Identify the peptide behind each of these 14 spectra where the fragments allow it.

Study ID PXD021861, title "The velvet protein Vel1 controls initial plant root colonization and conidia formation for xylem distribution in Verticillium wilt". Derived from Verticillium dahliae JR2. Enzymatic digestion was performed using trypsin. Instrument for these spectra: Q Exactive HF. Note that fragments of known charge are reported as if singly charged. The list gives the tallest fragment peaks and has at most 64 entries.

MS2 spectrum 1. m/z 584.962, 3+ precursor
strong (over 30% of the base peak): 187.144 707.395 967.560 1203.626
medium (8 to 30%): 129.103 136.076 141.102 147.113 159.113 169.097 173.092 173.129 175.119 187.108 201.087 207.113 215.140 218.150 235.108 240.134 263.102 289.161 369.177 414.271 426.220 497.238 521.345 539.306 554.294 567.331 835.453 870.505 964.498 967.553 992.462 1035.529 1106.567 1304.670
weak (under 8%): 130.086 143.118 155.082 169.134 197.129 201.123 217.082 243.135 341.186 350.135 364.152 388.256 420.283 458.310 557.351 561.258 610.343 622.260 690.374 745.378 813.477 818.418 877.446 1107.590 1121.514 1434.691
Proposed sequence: VSFDTPAAEQPALHNR
Probability correct: 99%
Mods: none
Bonds covered: 13 of 15
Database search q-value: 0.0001
Observed mass: 1751.864 Da
Assigned peaks:
159.113 a2
169.097 b2-H2O
173.092 int. AE-CO
175.119 y1
187.108 b2
201.087 int. AE
207.113 int. SF-CO
217.082 int. DT
235.108 int. SF
240.134 int. PAA
263.102 int. FD
289.161 y2
350.135 int. SFD
364.152 int. FDT
369.177 int. PAAE
426.220 y3
497.238 int. PAAEQ
539.306 y4
610.343 y5
690.374 y6-NH3
707.395 y6
818.418 y7-NH3
835.453 y7
964.498 y8
1035.529 y9
1106.567 y10
1203.626 y11
1304.670 y12

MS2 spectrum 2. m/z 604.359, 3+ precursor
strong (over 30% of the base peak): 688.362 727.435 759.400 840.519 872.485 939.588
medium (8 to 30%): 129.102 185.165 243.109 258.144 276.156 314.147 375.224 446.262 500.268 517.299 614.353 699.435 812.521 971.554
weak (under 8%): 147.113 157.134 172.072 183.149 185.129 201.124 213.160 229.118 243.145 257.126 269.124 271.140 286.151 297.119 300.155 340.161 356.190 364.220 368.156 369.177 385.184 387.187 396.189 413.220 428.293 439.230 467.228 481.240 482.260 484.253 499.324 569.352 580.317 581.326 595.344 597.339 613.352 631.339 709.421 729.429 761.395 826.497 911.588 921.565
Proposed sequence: KVSLADLIVLAGNAAVEK
Probability correct: 99%
Mods: none
Bonds covered: 13 of 17
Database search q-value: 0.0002
Observed mass: 1810.055 Da
Assigned peaks:
129.102 y1-H2O
147.113 y1
157.134 int. LA-CO
172.072 int. GN
185.129 int. LA
185.165 int. IV-CO
201.124 int. SL
213.160 int. IV
229.118 int. DL
243.109 int. AGN
257.126 int. NAA
258.144 y2-H2O
276.156 y2
300.155 int. LAD
314.147 int. AGNA
364.220 b7(2+)
375.224 y3
387.187 int. SLAD
446.262 y4
499.324 b5
500.268 y5-NH3
517.299 y5
614.353 b6
631.339 y6
688.362 y7
699.435 a7
709.421 b7-H2O
727.435 b7
759.400 y8
812.521 a8
840.519 b8
872.485 y9
911.588 a9
939.588 b9
971.554 y10

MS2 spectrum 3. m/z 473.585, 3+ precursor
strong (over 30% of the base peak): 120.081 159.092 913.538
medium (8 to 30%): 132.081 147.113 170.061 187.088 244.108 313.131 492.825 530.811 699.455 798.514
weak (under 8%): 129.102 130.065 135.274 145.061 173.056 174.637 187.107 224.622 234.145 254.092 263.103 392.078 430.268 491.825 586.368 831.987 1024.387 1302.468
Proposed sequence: DGWFDVLRPVSK
Probability correct: 99%
Mods: none
Bonds covered: 9 of 11
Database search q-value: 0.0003
Observed mass: 1417.733 Da
Assigned peaks:
120.081 immonium F
129.102 y1-H2O
145.061 a2
147.113 y1
159.092 immonium W
173.056 b2
187.107 int. VS
234.145 y2
244.108 int. GW
263.103 int. FD
430.268 y4
530.811 y9(2+)
586.368 y5
699.455 y6
798.514 y7
913.538 y8

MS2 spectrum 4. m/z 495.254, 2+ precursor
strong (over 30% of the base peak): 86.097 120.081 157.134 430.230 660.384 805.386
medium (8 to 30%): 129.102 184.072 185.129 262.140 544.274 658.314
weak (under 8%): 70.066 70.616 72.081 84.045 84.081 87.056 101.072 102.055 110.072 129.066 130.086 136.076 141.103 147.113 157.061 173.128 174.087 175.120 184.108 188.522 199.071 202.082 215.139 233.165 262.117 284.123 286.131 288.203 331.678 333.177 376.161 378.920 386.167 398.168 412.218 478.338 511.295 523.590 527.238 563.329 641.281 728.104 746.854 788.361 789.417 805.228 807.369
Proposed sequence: AIFNNPADK
Probability correct: 99%
Mods: none
Bonds covered: 7 of 8
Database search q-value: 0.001
Observed mass: 988.493 Da
Assigned peaks:
70.066 immonium P
84.081 immonium K-NH3
86.097 immonium L/I
87.056 immonium N
120.081 immonium F
129.102 y1-H2O
130.086 y1-NH3
147.113 y1
157.134 a2
185.129 b2
262.117 int. FN
262.140 y2
284.123 int. PAD
333.177 y3
376.161 int. FNN
398.168 int. NPAD
412.218 y4-H2O
430.230 y4
544.274 y5
658.314 y6
788.361 y7-NH3
805.386 y7

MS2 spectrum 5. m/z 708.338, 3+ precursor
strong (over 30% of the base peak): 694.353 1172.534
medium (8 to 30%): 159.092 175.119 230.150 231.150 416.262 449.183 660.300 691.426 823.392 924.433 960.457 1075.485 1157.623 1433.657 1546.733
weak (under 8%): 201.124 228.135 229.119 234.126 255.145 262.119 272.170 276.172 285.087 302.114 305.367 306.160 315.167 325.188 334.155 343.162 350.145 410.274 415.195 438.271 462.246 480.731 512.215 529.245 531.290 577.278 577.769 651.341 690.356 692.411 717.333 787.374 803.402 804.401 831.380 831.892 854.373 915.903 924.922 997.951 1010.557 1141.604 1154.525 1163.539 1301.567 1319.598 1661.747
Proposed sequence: KFWDLNFPDHEYDAVAR
Probability correct: 99%
Mods: none
Bonds covered: 14 of 16
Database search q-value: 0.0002
Observed mass: 2121.992 Da
Assigned peaks:
159.092 immonium W
175.119 y1
201.124 int. DL-CO
228.135 int. LN
229.119 int. DL
234.126 int. NF-CO
262.119 int. NF
276.172 b2
302.114 int. WD
306.160 int. FW-CO
334.155 int. FW
343.162 int. DLN
350.145 int. PDH
415.195 int. WDL
416.262 y4
449.183 int. FWD
462.246 b3
480.731 y8(2+)
529.245 y9-H2O(2+)
531.290 y5
577.278 b4
577.769 y10-H2O(2+)
660.300 y11(2+)
690.356 b5
694.353 y6
717.333 y12(2+)
787.374 b6-NH3
804.401 b6
823.392 y7
831.380 y14(2+)
854.373 b13(2+)
915.903 y15-NH3(2+)
924.433 y15(2+)
960.457 y8
997.951 y16(2+)
1075.485 y9
1154.525 y10-H2O
1163.539 b9
1172.534 y10
1301.567 y11-H2O
1319.598 y11
1433.657 y12
1546.733 y13
1661.747 y14

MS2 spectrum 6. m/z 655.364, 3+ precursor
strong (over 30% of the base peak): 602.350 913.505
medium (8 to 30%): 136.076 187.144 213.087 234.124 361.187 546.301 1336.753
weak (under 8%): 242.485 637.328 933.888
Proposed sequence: NFVYLTITVPDVPASSLK
Probability correct: 60%
Alternative assignments: something else (40%)
Observed mass: 1963.070 Da
Assigned peaks:
136.076 immonium Y
213.087 int. PD
234.124 a2
361.187 b3
602.350 y6
637.328 b5
913.505 y9

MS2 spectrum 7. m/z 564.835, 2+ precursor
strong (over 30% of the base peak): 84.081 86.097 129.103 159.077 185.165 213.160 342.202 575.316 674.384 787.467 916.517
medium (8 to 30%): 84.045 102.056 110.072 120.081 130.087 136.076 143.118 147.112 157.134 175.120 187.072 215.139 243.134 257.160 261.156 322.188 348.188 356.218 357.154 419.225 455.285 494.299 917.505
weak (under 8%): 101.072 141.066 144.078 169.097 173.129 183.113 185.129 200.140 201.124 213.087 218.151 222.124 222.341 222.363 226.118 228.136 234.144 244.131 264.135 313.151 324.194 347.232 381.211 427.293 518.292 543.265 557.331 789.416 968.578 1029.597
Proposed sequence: VLELVGVASNK
Probability correct: 99%
Mods: none
Bonds covered: 10 of 10
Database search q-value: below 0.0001
Observed mass: 1127.655 Da
Assigned peaks:
84.045 immonium E-H2O
84.081 immonium K-NH3
86.097 immonium L/I
102.056 immonium E
129.103 y1-H2O
130.087 y1-NH3
141.066 int. AS-H2O
147.112 y1
159.077 int. AS
185.165 a2
213.160 b2
215.139 int. LE-CO
228.136 int. GVA
243.134 int. LE
244.131 y2-NH3
261.156 y2
324.194 b3-H2O
342.202 b3
348.188 y3
356.218 int. LEL
419.225 y4
427.293 a4
455.285 b4
518.292 y5
575.316 y6
674.384 y7
787.467 y8
916.517 y9
1029.597 y10

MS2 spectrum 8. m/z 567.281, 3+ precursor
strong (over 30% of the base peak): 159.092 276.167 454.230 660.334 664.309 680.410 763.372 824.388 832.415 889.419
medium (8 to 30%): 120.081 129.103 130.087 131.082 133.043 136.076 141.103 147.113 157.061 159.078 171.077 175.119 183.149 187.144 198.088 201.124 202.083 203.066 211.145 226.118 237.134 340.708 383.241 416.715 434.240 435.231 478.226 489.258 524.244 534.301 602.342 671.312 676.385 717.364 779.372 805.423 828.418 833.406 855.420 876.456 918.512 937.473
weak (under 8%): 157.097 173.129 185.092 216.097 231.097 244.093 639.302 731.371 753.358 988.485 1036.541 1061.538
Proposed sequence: TGETLHNAIVWSDTR
Probability correct: 90%
Mods: none
Bonds covered: 9 of 14
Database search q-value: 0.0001
Observed mass: 1698.821 Da
Assigned peaks:
131.082 a2
159.078 b2
159.092 immonium W
175.119 y1
276.167 y2
478.226 y4
639.302 b6
664.309 y5
753.358 b7
763.372 y6
824.388 b8
876.456 y7
937.473 b9
1036.541 b10
1061.538 y9

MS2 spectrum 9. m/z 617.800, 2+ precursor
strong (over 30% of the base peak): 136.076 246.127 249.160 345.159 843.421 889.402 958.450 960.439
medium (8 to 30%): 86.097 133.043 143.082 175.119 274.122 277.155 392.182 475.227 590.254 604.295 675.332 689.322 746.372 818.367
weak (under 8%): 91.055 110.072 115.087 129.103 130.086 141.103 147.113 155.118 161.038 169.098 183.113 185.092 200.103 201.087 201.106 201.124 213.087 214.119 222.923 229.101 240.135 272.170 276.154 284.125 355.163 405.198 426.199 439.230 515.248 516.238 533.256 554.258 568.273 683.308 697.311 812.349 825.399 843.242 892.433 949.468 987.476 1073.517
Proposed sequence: YLDPAAAQEEK
Probability correct: 99%
Mods: none
Bonds covered: 9 of 10
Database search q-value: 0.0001
Observed mass: 1233.585 Da
Assigned peaks:
86.097 immonium L/I
115.087 int. AA-CO
129.103 y1-H2O
130.086 y1-NH3
136.076 immonium Y
141.103 int. PA-CO
143.082 int. AA
147.113 y1
169.098 int. PA
185.092 int. DP-CO
200.103 int. AQ
213.087 int. DP
214.119 int. AAA
240.135 int. PAA
249.160 a2
276.154 y2
277.155 b2
284.125 int. DPA
355.163 int. DPAA
392.182 b3
405.198 y3
439.230 int. PAAAQ
515.248 y4-H2O
533.256 y4
568.273 int. PAAAQE
604.295 y5
675.332 y6
746.372 y7
843.421 y8
958.450 y9

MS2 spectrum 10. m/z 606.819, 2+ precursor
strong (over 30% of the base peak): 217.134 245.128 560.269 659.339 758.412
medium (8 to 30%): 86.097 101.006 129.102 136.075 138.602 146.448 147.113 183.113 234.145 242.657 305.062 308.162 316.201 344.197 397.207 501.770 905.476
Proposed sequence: (pyro)-QVPFVVYYSK
Probability correct: 99%
Mods: cyclisation to pyroglutamate on the N-terminus
Bonds covered: 8 of 9
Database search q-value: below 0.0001
Observed mass: 1211.623 Da
Assigned peaks:
129.102 y1-H2O
136.075 immonium Y
147.113 y1
183.113 a2
217.134 int. PF-CO
234.145 y2
245.128 int. PF
308.162 b3
344.197 int. VPF
397.207 y3
501.770 y8(2+)
560.269 y4
659.339 y5
758.412 y6
905.476 y7

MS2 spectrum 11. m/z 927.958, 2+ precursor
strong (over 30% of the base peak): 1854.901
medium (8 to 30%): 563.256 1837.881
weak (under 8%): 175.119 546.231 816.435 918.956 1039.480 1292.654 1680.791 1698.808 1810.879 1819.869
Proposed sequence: RGYADTFVENQQSALR
Probability correct: 90%
Mods: none
Bonds covered: 4 of 15
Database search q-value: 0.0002
Observed mass: 1853.901 Da
Assigned peaks:
175.119 y1
546.231 b5-NH3
563.256 b5
816.435 y7
918.956 parent-H2O(2+)
1039.480 b9
1292.654 y11
1680.791 b15
1698.808 y15
1854.901 parent

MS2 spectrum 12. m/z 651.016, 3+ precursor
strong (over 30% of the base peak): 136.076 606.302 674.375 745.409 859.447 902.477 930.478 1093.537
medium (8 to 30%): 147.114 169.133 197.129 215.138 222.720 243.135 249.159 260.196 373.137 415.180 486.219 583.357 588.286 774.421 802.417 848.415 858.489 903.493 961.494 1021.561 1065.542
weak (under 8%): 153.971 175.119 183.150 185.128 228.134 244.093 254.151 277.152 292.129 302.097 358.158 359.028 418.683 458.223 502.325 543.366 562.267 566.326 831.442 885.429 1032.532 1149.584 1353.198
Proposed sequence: RGQYTPVGAYLAGDEIIK
Probability correct: 99%
Mods: none
Bonds covered: 10 of 17
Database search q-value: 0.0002
Observed mass: 1950.026 Da
Assigned peaks:
136.076 immonium Y
147.114 y1
169.133 int. PV-CO
185.128 int. LA
197.129 int. PV
215.138 int. EI-CO
228.134 int. VGA
243.135 int. EI
244.093 int. AGD
254.151 int. PVG
260.196 y2
292.129 int. QY
302.097 int. GDE
373.137 int. AGDE
415.180 int. GDEI
502.325 y4
588.286 b5-H2O
606.302 b5
674.375 y6
745.409 y7
774.421 a7
802.417 b7
858.489 y8
859.447 b8
930.478 b9
1021.561 y9
1093.537 b10

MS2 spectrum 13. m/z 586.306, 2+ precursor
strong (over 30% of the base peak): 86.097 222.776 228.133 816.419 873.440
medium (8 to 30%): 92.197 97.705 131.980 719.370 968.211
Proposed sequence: GGLAGPSDAASLR
Probability correct: 90%
Mods: none
Bonds covered: 4 of 12
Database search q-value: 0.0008
Observed mass: 1170.597 Da
Assigned peaks:
86.097 immonium L/I
228.133 b3
719.370 y7
816.419 y8
873.440 y9

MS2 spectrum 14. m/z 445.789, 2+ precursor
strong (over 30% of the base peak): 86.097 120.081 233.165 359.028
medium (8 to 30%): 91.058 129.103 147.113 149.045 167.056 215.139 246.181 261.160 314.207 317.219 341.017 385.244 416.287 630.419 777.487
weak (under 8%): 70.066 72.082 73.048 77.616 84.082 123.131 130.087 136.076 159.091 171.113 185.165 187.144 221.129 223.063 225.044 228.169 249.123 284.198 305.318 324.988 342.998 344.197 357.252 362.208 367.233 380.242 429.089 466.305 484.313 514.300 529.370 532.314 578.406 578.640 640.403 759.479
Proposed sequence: LFTLVAVK
Probability correct: 99%
Mods: none
Bonds covered: 7 of 7
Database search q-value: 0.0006
Observed mass: 889.563 Da
Assigned peaks:
72.082 immonium V
84.082 immonium K-NH3
86.097 immonium L/I
120.081 immonium F
129.103 y1-H2O
130.087 y1-NH3
147.113 y1
171.113 int. VA
187.144 int. TL-CO
215.139 int. TL
221.129 int. FT-CO
228.169 y2-H2O
233.165 a2
246.181 y2
249.123 int. FT
261.160 b2
284.198 int. LVA
314.207 int. TLV
317.219 y3
344.197 b3-H2O
362.208 b3
380.242 y7-H2O(2+)
385.244 int. TLVA
416.287 y4
529.370 y5
630.419 y6
759.479 y7-H2O
777.487 y7